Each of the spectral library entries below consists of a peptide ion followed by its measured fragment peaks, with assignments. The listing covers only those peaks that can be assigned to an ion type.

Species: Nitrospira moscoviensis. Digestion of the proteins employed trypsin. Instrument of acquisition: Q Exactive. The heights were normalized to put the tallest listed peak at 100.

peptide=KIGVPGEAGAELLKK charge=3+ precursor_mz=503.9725
129.10	100	y1-H2O
130.09	19	y1-NH3
147.11	24	y1
242.19	10	b2
275.21	12	y2
370.28	5	y3-H2O
388.29	6	y3
398.28	12	b4
501.38	9	y4
552.35	8	b6
556.82	7	y11++
630.42	8	y5
681.39	14	b7
758.48	15	y7
829.50	9	y8
Reliability: 0.99

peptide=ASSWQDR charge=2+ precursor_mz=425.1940
60.04	54	S immonium
101.07	12	Q immonium
131.08	100	a2
141.07	11	b2-H2O
158.09	10	y1-NH3
159.08	51	b2
159.09	41	W immonium
175.12	77	y1
228.10	15	b3-H2O
290.14	22	y2
294.13	20	y4-NH3++
302.64	10	y4++
401.18	20	y3-NH3
418.20	88	y3
604.28	46	y4
691.31	49	y5
778.34	10	y6
Reliability: 0.99

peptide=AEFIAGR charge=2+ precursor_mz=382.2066
84.04	6	E-H2O immonium
86.10	73	L/I immonium
101.07	3	internal AG-CO
102.05	44	E immonium
112.09	11	R-NH3 immonium
120.08	75	F immonium
129.07	3	internal AG
157.13	4	internal IA-CO
158.09	16	y1-NH3
173.09	100	a2
175.12	30	y1
185.13	3	internal IA
201.09	53	b2
215.11	9	y2-NH3
232.14	11	y2
233.16	31	internal FI-CO
261.16	10	internal FI
286.15	14	y3-NH3
303.18	63	y3
416.26	41	y4
563.33	57	y5
Reliability: 0.99

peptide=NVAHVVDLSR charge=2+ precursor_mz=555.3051
86.10	79	L/I immonium
87.06	16	a1
110.07	100	H immonium
112.09	35	R-NH3 immonium
158.09	16	y1-NH3
175.12	69	y1
186.12	97	a2
209.10	43	internal AH
209.14	13	internal HV-CO
214.12	56	b2
237.13	23	internal HV
285.15	20	b3
308.17	21	internal VAH
375.24	56	y3
413.23	45	y7++
422.21	22	b4
490.26	16	y4
589.33	72	y5
688.40	73	y6
825.45	46	y7
896.48	33	y8
Reliability: 0.99

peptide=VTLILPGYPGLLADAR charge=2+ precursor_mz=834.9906
136.08	21	Y immonium
155.08	9	internal PG
157.13	4	internal LA-CO
158.09	3	y1-NH3
173.13	9	a2
175.12	13	y1
183.11	15	b2-H2O
183.15	4	internal LP-CO
185.13	5	internal LA
187.07	3	internal AD
187.14	7	internal TL-CO
197.13	4	internal TL-H2O
199.18	19	internal LI-CO
201.12	14	b2
211.14	5	internal LP
215.14	18	internal TL
227.18	15	internal LI
246.16	52	y2
268.17	5	internal LPG
296.20	76	b3-H2O
310.21	7	internal TLI-H2O
314.21	28	b3
318.15	8	internal PGY
328.22	19	internal TLI
399.30	13	a4
409.28	11	b4-H2O
427.29	15	b4
441.31	6	internal TLIL
567.31	3	internal PGLLAD
585.31	3	internal PGYPGL
658.39	4	y6
812.46	27	y8
1032.55	6	y10
1129.60	100	y11
1242.69	17	y12
Reliability: 0.99